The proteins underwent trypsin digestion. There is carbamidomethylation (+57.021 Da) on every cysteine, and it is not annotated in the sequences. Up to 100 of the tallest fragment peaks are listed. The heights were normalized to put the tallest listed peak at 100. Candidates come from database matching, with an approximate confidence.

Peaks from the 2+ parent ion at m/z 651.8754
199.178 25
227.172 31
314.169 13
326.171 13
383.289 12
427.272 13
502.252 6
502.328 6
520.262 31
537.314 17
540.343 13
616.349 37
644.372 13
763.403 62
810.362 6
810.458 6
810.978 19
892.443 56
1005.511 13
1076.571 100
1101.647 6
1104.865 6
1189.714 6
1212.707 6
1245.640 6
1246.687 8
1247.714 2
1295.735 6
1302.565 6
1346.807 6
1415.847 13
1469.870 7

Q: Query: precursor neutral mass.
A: Using (m/z − 1.00728) × 2, the mass is 1301.736 Da.

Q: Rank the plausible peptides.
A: LLALEFAQELR (prob. 0.99)

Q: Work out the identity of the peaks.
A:
a2 199.178
b2 227.172
internal ALE 314.169
b5 540.343
y5 616.349
y6 763.403
y7 892.443
y8 1005.511
y9 1076.571

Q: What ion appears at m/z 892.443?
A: What appears at m/z 892.443 is y7, namely the last 7 residues (EFAQELR), charge 1+.

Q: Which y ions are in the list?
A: y5, y6, y7, y8 and y9.